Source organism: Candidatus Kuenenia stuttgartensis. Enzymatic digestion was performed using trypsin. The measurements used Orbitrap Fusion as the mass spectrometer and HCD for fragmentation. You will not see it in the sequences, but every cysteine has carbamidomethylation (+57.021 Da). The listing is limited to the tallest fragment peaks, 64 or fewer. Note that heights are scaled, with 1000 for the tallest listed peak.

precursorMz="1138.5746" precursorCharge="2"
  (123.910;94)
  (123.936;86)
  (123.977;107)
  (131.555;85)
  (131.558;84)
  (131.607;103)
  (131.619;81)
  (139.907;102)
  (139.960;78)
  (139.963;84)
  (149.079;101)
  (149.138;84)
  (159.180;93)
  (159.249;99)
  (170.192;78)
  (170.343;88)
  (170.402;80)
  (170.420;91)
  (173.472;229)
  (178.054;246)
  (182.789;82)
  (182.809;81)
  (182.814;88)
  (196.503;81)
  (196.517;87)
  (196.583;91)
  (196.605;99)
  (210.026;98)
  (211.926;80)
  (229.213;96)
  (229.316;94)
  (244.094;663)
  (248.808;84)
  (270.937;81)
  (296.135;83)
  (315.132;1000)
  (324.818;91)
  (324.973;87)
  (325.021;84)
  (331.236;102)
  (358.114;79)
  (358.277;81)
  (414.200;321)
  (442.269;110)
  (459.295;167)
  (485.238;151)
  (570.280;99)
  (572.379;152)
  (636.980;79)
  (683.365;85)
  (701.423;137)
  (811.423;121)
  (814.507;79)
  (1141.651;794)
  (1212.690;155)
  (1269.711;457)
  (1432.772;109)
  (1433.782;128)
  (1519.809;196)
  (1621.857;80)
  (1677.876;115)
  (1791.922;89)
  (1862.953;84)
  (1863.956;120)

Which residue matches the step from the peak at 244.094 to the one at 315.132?
The peaks are 71.038 apart, matching alanine (A) with residue mass 71.037.

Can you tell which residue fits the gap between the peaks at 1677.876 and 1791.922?
Observed difference: 114.046. Matching residue: asparagine (N). Residue mass: 114.043.

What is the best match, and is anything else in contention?
- NEAVANGTSYGAPTELEIQLAK [99%]

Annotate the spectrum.
315.132 -> b3, 1141.651 -> y10, 244.094 -> b2, 1269.711 -> y12, 414.200 -> b4, 1519.809 -> y14, 459.295 -> y4, 1212.690 -> y11, 572.379 -> y5, 485.238 -> b5, 701.423 -> y6, 1433.782 -> y13 M+1, 1863.956 -> y18 M+1, 1677.876 -> y16, 442.269 -> y4-NH3, 1432.772 -> y13, 331.236 -> y3, 570.280 -> PTELE internal, 1791.922 -> y17, 683.365 -> PTELEI internal, 1862.953 -> y18, 814.507 -> y7

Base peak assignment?
m/z 315.132 is labelled b3, which refers to the first 3 residues (NEA), charge 1+.

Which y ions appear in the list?
y3, y4, y5, y6, y7, y10, y11, y12, y13, y14, y16, y17 and y18.